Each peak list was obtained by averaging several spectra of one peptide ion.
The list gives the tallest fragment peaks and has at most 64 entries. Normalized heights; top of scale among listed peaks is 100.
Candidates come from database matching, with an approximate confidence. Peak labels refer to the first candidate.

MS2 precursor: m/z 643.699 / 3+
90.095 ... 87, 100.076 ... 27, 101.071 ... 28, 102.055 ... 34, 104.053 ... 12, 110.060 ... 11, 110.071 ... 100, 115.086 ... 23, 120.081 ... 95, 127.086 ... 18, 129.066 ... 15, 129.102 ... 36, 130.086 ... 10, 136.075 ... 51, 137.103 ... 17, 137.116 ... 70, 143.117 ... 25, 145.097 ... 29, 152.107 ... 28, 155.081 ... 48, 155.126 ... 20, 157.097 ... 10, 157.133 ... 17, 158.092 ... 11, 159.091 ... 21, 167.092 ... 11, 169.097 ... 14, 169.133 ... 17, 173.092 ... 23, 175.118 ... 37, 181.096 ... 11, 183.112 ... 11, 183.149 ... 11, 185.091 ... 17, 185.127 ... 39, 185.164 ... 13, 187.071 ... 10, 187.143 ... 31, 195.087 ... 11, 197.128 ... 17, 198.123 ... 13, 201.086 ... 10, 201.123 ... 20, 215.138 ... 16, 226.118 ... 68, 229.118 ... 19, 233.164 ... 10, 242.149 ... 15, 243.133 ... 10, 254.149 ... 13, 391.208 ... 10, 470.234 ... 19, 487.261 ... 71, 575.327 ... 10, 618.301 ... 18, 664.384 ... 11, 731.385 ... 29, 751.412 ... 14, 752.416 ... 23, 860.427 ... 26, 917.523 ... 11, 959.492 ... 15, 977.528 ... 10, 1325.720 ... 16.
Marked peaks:
mz,ion
175.118,y1 +R
487.261,y4 +PQS
618.301,y5 +M
731.385,y6 +L
860.427,y7 +E
959.492,y8 +V
173.092,b2 +AT
158.092,y1-NH3
470.234,y4-NH3
155.081,b2-H2O
226.118,b3-H2O
145.097,a2
242.149,internal-AVA
101.071,imm. Q
102.055,imm. E
104.053,imm. M
110.071,imm. H
Best hit: ATAVAIHGK[Label:13C(6)15N(2)]LVELMPQSR, probability 0.90
Share of listed intensity explained: 37%
Protein: High-affinity zinc uptake system protein ZnuA (znuA, P39172)
Species: Escherichia coli

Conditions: Taxonomy: Escherichia coli. Frag. method: HCD.